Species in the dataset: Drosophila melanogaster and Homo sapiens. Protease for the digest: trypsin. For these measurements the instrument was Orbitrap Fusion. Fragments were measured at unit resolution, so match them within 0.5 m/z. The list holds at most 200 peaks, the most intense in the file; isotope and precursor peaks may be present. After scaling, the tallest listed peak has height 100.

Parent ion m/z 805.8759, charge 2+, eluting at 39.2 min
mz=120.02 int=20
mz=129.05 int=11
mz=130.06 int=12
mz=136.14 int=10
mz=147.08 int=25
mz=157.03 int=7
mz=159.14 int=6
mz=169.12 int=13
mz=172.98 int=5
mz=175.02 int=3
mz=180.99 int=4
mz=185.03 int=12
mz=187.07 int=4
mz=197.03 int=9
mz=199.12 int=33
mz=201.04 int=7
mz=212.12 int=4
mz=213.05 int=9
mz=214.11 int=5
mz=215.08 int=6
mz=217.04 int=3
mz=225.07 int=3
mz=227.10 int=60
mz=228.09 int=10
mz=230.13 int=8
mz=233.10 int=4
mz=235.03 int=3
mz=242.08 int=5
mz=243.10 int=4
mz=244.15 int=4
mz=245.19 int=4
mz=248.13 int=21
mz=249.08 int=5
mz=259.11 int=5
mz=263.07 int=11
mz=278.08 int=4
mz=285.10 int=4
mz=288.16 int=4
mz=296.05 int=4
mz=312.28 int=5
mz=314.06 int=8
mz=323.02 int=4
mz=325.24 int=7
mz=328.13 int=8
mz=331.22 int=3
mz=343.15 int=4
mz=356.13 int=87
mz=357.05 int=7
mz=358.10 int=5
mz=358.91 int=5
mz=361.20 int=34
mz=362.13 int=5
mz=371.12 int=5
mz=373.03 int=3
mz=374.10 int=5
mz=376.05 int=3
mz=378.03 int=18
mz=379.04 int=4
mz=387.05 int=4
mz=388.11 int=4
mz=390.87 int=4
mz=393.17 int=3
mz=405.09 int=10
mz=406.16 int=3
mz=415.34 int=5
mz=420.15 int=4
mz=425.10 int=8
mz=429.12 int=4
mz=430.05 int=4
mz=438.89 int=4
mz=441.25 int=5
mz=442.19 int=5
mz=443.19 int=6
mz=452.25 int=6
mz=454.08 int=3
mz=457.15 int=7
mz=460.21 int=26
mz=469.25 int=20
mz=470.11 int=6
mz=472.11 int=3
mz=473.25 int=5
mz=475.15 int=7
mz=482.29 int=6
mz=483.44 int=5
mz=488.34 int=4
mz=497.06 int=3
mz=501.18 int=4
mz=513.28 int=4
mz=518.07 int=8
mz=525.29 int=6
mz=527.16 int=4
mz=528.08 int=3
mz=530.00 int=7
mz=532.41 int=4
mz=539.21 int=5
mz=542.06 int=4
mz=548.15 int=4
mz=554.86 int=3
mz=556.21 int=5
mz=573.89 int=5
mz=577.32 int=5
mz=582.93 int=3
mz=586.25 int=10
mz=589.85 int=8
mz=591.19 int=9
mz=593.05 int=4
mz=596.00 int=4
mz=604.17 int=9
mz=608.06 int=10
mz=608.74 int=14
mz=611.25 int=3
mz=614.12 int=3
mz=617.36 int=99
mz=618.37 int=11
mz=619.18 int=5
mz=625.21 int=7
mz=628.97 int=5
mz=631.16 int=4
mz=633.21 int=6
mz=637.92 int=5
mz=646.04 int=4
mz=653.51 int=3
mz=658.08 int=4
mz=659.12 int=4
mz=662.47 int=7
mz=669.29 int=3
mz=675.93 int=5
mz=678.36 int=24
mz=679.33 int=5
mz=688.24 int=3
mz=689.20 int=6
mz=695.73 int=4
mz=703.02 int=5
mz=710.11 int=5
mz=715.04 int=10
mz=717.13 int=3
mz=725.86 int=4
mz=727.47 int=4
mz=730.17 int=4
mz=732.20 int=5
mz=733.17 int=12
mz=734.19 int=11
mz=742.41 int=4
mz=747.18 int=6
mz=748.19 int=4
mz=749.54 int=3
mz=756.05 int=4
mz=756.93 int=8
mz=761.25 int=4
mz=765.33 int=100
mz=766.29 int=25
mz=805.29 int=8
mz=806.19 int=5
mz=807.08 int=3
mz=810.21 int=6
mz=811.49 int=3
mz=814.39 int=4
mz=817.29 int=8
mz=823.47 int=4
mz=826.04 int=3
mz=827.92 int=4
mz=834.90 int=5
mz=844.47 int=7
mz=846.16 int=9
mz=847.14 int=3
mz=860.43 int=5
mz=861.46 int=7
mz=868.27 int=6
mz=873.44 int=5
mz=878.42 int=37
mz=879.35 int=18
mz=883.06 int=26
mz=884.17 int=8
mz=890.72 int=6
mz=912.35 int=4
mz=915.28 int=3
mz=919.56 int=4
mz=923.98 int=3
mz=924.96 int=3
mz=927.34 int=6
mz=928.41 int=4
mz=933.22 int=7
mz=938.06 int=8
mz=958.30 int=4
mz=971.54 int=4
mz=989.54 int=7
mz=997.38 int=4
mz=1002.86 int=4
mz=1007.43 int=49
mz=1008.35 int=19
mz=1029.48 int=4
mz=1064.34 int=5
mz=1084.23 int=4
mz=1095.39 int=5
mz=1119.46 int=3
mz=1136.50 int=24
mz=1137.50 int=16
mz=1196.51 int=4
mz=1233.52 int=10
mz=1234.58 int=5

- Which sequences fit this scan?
  C(pyrocam)FSPEEISSMVLTK
Conf.: 85%

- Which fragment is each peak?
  {"120.02": "F immonium", "129.05": "y1-H2O", "130.06": "y1-NH3", "147.08": "y1", "248.13": "y2", "263.07": "a2", "361.20": "y3", "362.13": "y3 isotope", "378.03": "b3", "379.04": "b3 isotope", "457.15": "b4-H2O", "460.21": "y4", "475.15": "b4", "586.25": "b5-H2O", "591.19": "y5", "604.17": "b5", "617.36": "y11^2", "678.36": "y6", "679.33": "y6 isotope", "733.17": "b6", "765.33": "y7", "766.29": "y7 isotope", "846.16": "b7", "847.14": "b7 isotope", "860.43": "y8-H2O", "878.42": "y8", "879.35": "y8 isotope", "915.28": "b8-H2O", "933.22": "b8", "1007.43": "y9", "1008.35": "y9 isotope", "1136.50": "y10", "1137.50": "y10 isotope", "1233.52": "y11", "1234.58": "y11 isotope"}

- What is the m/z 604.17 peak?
  The m/z 604.17 peak is b5, meaning the first 5 residues (CFSPE), charge 1+.

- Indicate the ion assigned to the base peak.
  The signal at m/z 765.33 is annotated y7: the last 7 residues (SSMVLTK), charge 1+.

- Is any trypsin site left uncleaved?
  The peptide contains none.

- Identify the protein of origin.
  Heat shock protein 68 (Hsp68, O97125, Drosophila melanogaster), residues 110 to 123.